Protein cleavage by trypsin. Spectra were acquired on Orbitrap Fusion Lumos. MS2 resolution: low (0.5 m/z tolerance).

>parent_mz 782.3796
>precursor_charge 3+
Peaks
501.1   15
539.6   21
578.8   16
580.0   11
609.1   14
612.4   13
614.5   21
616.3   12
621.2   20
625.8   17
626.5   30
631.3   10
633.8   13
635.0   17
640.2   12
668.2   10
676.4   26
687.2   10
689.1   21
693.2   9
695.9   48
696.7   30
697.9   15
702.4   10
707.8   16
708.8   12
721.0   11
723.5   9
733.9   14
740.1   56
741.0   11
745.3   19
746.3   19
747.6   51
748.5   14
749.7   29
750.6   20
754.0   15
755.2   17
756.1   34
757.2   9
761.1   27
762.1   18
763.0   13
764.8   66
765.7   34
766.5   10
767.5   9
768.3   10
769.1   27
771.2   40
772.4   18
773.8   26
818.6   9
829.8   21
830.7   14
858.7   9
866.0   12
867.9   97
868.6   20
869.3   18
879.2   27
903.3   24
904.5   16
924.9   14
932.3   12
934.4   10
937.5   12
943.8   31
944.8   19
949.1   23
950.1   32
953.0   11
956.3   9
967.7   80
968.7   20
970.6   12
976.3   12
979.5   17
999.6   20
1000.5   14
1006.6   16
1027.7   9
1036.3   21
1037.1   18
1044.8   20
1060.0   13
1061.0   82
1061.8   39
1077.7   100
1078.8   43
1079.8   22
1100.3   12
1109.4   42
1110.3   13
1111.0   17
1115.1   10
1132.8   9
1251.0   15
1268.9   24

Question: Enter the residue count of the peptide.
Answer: 20 residues long.

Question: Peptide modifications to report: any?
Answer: No.

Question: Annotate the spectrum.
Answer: y9 (1077.7), y16^2 (903.3), y17^2 (967.7), y19^2 (1109.4), y19^3 (740.1), b9 (1044.8), b11 (1268.9), b11^2 (635.0), b15^2 (879.2), b18^2 (1036.3), y15^2 or b14^2 (829.8), b16^2 or b8 (943.8), b19^2 or y19-18^2 (1100.3), y9 iso1 (1078.8)

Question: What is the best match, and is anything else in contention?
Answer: KPWEFTGPTSHPEYVEANQK [good, 95%]

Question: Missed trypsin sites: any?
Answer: Zero missed sites.

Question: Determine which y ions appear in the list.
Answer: y9, y16, y17 and y19.

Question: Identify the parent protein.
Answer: Uncharacterized protein (SELMODRAFT_131954, D8T4T5), residues 22 to 41.

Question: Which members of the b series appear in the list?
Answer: b9, b11, b15 and b18.